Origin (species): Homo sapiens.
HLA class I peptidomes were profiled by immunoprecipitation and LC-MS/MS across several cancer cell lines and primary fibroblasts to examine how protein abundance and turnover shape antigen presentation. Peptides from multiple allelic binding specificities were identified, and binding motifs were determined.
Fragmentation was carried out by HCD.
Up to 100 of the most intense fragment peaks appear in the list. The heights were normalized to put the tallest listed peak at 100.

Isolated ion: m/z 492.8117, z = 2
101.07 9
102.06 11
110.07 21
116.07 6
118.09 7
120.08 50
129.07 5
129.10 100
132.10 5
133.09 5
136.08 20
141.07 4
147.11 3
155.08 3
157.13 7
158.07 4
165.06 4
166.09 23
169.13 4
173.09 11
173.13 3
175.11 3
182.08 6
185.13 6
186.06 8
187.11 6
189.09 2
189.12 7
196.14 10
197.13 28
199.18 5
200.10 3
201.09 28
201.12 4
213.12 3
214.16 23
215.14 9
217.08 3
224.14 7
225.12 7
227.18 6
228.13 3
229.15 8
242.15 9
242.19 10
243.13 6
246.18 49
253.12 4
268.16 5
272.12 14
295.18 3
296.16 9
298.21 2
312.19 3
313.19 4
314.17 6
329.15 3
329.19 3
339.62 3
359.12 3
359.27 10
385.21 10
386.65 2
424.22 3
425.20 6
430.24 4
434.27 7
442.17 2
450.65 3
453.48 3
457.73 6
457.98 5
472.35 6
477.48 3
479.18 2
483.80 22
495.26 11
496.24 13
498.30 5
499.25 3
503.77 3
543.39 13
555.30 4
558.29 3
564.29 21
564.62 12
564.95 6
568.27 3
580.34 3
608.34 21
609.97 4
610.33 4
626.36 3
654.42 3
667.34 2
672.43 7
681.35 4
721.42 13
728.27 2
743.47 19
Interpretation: none found
Neutral mass: 983.609 Da